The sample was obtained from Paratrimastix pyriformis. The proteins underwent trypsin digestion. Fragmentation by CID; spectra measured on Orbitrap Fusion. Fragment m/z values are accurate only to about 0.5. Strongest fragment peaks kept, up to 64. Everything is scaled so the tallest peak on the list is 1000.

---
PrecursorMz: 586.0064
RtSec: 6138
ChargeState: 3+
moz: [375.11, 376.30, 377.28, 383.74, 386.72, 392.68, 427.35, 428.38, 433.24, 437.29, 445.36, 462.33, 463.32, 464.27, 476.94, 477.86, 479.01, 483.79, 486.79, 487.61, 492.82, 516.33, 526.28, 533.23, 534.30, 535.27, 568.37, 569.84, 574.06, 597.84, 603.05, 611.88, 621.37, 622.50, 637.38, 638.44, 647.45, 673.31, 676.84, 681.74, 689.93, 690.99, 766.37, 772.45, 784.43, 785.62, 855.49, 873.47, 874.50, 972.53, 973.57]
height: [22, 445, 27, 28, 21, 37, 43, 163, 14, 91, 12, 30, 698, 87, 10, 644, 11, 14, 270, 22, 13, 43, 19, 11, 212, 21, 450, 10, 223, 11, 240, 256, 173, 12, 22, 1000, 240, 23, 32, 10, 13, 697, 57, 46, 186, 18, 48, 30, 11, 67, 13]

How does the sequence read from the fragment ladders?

From precursor m/z 586.0064 and charge 3+, the neutral mass comes to 1754.997 Da.

Start at 19.018 (water plus a proton) and follow the y series from the C-terminus:
y1 376.30: +357.28 = K(+229.16)
y2 463.32: +87.02 = S
y3 534.30: +70.98 = A
y4 621.37: +87.07 = S
y5 784.43: +163.06 = Y
MH+ exceeds the last y ion by 971.57, corresponding to a stretch that the mass alone does not identify

b series (read from the N-terminus; start 1.007, a proton):
b 673.31: +672.30 = a stretch that the mass alone does not identify
b 772.45: +99.14 = V
b 873.47: +101.02 = T
b 972.53: +99.06 = V

Result: (672.30 Da)VTVYSASK[TMT6plex], incomplete where a mass is shown.

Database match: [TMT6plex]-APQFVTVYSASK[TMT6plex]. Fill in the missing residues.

- [TMT6plex]-APQF: calculated 672.380, observed 672.30
Total: 1754.997 Da calculated, 1754.997 Da from the precursor.

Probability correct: 0.99
Annotation:
376.30	y1
377.28	y1 isotope
392.68	y5++
428.38	b6-H2O++
437.29	b6++
463.32	y2
464.27	y2 isotope
477.86	b7-H2O++
486.79	b7++
516.33	y3-H2O
534.30	y3
535.27	y3 isotope
568.37	b8++
603.05	b9-H2O++
611.88	b9++
621.37	y4
622.50	y4 isotope
638.44	b10-H2O++
647.45	b10++
673.31	b4
690.99	b11++
766.37	y5-H2O
772.45	b5
784.43	y5
785.62	y5 isotope
855.49	b6-H2O
873.47	b6
874.50	b6 isotope
972.53	b7
973.57	b7 isotope